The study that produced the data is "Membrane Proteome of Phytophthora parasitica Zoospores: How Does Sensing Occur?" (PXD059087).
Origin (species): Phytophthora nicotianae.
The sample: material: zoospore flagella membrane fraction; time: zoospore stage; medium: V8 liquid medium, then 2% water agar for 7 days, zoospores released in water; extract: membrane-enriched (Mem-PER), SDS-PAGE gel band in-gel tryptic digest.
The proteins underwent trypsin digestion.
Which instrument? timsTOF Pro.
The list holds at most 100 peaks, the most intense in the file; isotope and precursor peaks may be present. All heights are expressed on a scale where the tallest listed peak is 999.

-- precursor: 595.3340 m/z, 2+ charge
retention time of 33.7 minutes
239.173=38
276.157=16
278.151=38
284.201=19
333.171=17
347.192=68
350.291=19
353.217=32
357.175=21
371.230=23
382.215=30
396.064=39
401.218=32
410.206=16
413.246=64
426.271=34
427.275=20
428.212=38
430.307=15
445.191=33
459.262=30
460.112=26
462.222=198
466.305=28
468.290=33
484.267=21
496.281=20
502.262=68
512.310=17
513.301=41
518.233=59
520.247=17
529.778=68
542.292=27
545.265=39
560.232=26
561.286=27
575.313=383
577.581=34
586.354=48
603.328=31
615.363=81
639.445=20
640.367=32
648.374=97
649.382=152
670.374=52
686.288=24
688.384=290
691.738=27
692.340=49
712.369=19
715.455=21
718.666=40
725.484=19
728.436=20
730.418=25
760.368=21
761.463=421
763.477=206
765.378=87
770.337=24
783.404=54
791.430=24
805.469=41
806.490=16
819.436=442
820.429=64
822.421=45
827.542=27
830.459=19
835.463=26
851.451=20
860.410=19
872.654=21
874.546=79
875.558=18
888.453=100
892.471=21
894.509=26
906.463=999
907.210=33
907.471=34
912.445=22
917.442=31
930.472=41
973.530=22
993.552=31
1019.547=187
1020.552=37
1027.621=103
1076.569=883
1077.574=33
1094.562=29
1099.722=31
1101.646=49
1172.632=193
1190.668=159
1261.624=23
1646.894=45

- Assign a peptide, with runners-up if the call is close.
  IGLSMILDAEK
Match probability: 99%

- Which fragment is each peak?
  y2 = 276.157, b3 = 284.201, y3 = 347.192, b4-H2O = 353.217, b4 = 371.230, y7-H2O++ = 401.218, y4-NH3 = 445.191, y4 = 462.222, b5-H2O = 484.267, b5 = 502.262, y10-H2O++ = 529.778, y5 = 575.313, b6 = 615.363, y6-H2O = 670.374, y6 = 688.384, b7 = 728.436, y7 = 819.436, y8-H2O = 888.453, y8 = 906.463, y8 iso1 = 907.471, y9 = 1019.547, y9 iso1 = 1020.552, y10 = 1076.569, y10 iso1 = 1077.574
Probable co-eluting peptide: AGDALLVLSAMK (2+), giving b5 = 428.212, b7 = 640.367, y6 = 648.374, y7 = 761.463, y8 = 874.546